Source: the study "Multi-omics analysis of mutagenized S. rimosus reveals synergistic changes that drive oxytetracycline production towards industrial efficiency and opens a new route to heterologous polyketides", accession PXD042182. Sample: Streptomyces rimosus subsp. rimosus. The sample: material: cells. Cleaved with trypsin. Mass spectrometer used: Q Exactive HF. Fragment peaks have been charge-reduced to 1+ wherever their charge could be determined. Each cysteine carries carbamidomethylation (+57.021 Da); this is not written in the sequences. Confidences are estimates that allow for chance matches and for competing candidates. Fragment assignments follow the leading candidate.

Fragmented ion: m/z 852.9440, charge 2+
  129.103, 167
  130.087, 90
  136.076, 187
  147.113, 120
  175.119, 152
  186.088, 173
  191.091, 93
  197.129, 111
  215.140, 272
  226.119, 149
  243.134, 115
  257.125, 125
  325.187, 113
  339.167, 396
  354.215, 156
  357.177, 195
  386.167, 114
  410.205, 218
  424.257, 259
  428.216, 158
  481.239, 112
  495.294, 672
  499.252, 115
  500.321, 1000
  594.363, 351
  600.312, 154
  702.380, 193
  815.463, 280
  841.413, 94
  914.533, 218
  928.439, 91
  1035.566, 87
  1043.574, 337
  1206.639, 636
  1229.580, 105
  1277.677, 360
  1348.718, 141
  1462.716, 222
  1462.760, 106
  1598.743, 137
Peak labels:
y1+	147.113
y4+	500.321
y6+	702.380
y7+	815.463
y8+	914.533
y9+	1043.574
y10+	1206.639
y11+	1277.677
y12+	1348.718
y13+	1462.760
b2+	243.134
b3+	357.177
b4+	428.216
b5+	499.252
y1-H2O+	129.103
y1-NH3+	130.087
b3-H2O+	339.167
b4-H2O+	410.205
b5-H2O+	481.239
a2+	215.140
int(NA)	186.088
int(PQ)	226.119
int(NAA)	257.125
int(PQK)	354.215
imm(Y)	136.076
Possible identities:
1. EINAAYEVLSDPQKK | confident
Modified residues: none
Calculated mass: 1703.8730 Da
Bond coverage: 10 of 14
From protein: Chaperone protein DnaJ (dnaJ2, A0ABY3Z798)
Taxon: Streptomyces rimosus